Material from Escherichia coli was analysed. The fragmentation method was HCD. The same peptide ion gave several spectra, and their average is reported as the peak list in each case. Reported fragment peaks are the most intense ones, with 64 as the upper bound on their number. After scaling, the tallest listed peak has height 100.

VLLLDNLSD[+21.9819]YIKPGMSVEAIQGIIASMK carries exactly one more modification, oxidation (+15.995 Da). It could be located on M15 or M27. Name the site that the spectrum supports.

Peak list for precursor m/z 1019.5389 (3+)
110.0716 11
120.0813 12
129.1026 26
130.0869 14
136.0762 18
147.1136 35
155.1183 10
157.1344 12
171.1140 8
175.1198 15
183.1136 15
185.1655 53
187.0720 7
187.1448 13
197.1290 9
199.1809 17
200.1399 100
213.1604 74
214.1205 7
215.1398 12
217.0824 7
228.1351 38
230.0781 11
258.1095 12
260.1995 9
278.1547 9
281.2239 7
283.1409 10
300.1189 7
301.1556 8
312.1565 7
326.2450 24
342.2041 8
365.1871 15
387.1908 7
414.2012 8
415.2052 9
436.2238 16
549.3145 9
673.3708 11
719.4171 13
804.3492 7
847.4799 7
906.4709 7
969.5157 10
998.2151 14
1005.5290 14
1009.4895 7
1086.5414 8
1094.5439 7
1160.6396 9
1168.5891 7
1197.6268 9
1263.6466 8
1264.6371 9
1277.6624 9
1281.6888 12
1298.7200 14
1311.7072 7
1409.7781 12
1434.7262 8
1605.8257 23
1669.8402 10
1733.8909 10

y3 at 365.1871, y4 at 436.2238 and y7 at 719.4171: consistent with M15, not with M27. Modified at M15: VLLLDNLSD[+21.9819]YIKPGM[+15.9949]SVEAIQGIIASMK.

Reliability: probable, 95%
Assignments:
b2 213.1604
a2 185.1655
y1 147.1136
y1-H2O 129.1026
b3 326.2450
imm Y 136.0762
y4 436.2238
y3 365.1871
b9 1005.5290
y1-NH3 130.0869
p-CH4SO+++ 998.2151
y7 719.4171
b12 1409.7781
b11 1281.6888
y5 549.3145
y11 1160.6396
b11-NH3 1264.6371
y2 278.1547
y20-NH3++ 1086.5414
internal LLD 342.2041
y8 847.4799
internal SVEA 387.1908
b10 1168.5891